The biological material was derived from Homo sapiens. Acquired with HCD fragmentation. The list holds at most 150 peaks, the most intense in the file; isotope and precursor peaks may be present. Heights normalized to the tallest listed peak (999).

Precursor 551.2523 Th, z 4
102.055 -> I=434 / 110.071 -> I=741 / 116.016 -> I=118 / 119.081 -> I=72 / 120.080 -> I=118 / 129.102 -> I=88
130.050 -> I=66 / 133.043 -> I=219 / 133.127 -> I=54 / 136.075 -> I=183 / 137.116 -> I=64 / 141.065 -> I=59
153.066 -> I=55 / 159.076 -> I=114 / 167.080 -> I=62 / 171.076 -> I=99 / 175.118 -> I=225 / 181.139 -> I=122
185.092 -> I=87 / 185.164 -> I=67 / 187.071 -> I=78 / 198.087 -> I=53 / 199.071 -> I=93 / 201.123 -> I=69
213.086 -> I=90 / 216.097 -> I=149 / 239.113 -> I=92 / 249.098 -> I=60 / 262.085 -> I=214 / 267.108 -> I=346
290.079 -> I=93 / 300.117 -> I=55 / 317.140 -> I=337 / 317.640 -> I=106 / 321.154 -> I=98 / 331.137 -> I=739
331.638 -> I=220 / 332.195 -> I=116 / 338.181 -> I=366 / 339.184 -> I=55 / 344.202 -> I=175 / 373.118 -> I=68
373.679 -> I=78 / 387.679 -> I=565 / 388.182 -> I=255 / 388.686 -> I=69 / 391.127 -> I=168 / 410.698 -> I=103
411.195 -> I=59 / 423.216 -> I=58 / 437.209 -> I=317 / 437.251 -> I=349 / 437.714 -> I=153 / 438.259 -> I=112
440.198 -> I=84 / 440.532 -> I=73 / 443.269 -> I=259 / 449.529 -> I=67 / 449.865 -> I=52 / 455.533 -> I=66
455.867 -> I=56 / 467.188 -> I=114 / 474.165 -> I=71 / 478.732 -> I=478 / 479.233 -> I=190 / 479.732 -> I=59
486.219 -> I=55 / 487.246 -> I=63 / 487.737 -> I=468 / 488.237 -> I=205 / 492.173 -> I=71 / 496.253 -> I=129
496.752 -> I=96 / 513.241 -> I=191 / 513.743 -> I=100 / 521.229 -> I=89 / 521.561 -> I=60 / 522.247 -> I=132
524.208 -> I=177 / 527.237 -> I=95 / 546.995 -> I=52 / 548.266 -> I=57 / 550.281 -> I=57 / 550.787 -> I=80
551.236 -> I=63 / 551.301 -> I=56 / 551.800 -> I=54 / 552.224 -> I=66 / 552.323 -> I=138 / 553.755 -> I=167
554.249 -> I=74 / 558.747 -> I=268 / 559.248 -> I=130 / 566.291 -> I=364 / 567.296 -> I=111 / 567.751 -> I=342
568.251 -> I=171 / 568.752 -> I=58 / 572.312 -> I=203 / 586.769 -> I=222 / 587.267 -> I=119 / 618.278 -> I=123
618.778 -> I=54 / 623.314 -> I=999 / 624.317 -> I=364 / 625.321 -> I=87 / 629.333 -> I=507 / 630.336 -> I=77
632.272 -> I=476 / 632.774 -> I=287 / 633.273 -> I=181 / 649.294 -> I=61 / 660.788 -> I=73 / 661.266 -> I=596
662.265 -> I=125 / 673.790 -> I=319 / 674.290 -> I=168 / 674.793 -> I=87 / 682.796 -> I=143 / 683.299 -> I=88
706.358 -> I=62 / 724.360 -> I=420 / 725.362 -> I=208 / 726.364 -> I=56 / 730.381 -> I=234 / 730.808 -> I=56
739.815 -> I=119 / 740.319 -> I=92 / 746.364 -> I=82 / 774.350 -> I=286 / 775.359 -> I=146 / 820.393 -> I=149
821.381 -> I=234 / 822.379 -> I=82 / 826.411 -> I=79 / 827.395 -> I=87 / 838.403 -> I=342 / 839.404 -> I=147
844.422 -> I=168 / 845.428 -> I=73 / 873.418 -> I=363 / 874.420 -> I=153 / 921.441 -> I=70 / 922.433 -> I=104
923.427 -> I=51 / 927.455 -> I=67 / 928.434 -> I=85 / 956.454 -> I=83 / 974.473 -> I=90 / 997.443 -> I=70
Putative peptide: HEAEGHIVTC[Carbamidomethyl]ETNTGEVYR
Estimated confidence: almost certain
Close rivals: none close
Mods: carbamidomethylation on C10; Precursor error: -0.3 ppm; Backbone bonds with an ion: 16 of 18; Neutral mass: 2200.980 Da
Assigned peaks:
mz,ion
102.055,imm E
110.071,imm H
133.043,imm C(cam)
136.075,imm Y
141.065,int TG-H2O
159.076,int TG
175.118,y1
187.071,int EG
198.087,int TN-H2O
201.123,int VT
216.097,int TN
239.113,a2
249.098,b2-H2O
262.085,int TC[Carbamidomethyl]
267.108,b2
290.079,int C[Carbamidomethyl]E
321.154,y2-NH3
331.137,b6²⁺
331.638,b6²⁺ M+1
338.181,y2
339.184,y2 M+1
373.118,int TC[Carbamidomethyl]E-H2O
387.679,b7²⁺
388.182,b7²⁺ M+1
388.686,b7²⁺ M+2
391.127,int TC[Carbamidomethyl]E
410.698,y7-H2O²⁺
411.195,y7-NH3²⁺
437.209,b8²⁺
437.251,y3
437.714,b8²⁺ M+1
455.533,b12³⁺
455.867,b12³⁺ M+1
467.188,b4
478.732,b9-H2O²⁺
479.233,b9-H2O²⁺ M+1
479.732,b9-H2O²⁺ M+2
487.737,b9²⁺
488.237,b9²⁺ M+1
492.173,int TC[Carbamidomethyl]ET
524.208,b5
546.995,precursor-NH3⁴⁺
558.747,b10-H2O²⁺
559.248,b10-H2O²⁺ M+1
566.291,y4
567.296,y4 M+1
567.751,b10²⁺
568.251,b10²⁺ M+1
568.752,b10²⁺ M+2
623.314,y5
624.317,y5 M+1
625.321,y5 M+2
632.272,b11²⁺
632.774,b11²⁺ M+1
633.273,a6
661.266,b6
662.265,b6 M+1
673.790,b12-H2O²⁺
674.290,b12-H2O²⁺ M+1
674.793,b12-H2O²⁺ M+2
682.796,b12²⁺
683.299,b12²⁺ M+1
724.360,y6
725.362,y6 M+1
726.364,y6 M+2
730.808,b13-H2O²⁺
739.815,b13²⁺
740.319,b13²⁺ M+1
774.350,b7
775.359,b7 M+1
820.393,y7-H2O
821.381,y7-NH3
822.379,y7-NH3 M+1
838.403,y7
839.404,y7 M+1
845.428,a8
873.418,b8
874.420,b8 M+1
921.441,y8-H2O
956.454,b9-H2O
974.473,b9